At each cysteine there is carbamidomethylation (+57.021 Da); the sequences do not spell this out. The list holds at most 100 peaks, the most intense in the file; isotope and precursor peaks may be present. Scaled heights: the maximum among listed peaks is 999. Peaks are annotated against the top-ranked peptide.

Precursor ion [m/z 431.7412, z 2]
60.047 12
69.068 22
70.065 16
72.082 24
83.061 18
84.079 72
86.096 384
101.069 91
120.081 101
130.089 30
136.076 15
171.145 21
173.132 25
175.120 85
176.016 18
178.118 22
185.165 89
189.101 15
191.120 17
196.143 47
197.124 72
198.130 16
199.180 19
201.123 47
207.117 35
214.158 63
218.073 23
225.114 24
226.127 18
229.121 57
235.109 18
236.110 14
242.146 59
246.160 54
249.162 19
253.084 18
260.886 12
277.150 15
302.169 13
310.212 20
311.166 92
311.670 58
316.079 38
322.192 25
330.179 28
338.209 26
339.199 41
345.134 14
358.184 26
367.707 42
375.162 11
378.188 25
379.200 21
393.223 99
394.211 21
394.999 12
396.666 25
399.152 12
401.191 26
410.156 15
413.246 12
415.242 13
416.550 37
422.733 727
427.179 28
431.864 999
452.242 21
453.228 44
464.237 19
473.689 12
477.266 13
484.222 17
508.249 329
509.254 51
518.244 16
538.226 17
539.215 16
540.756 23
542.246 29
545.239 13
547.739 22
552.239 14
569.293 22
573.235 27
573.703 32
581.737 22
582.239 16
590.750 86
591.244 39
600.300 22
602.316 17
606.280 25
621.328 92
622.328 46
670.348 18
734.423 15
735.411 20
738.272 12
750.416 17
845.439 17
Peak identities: Imm-L/I = 86.096 | a_1 = 101.069 | Imm-F = 120.081 | y_1 = 175.120 | a_2 = 214.158 | b_2 = 242.146 | y_2 = 246.160 | y_5-H2O^2 = 302.169 | y_5^2 = 311.166 | y_5^2 M+1 = 311.670 | b_3-NH3 = 338.209 | y_6^2 = 367.707 | y_3 = 393.223 | precursor-H2O^2 = 422.733 | b_4-H2O = 452.242 | b_4-NH3 = 453.228 | y_4 = 508.249 | y_4 M+1 = 509.254 | b_5-NH3 = 600.300 | y_5 = 621.328 | y_5 M+1 = 622.328 | b_6-H2O = 670.348 | y_6 = 734.423
Match: QLIDFAR
Probability correct: 98%
Could also be: none in contention
Modifications: none; Molecular formula: C39H63N11O11; Calculated mass: 861.4709 Da; Intensity explained: 47%; Bond coverage: 6 of 6; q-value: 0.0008; Species: Haloferax mediterranei; Observed mass: 861.468 Da

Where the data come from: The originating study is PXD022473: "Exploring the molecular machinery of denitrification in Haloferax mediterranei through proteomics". This sample is of Haloferax mediterranei ATCC 33500 origin. Experimental condition: strain: R-4 (ATCC 33500); material: membrane fraction (detergent micelles); genotype: wild type; treatment: anaerobic with 50 mM nitrate (denitrifying); time: 6 days anaerobic incubation; medium: 20% salt water with 0.5% yeast extract; extract: Triton X-100 solubilised membrane proteins; method: reversed-phase peptide LC, positive ESI QTOF, Auto MS/MS. Protease used: trypsin. Frag. method: CID.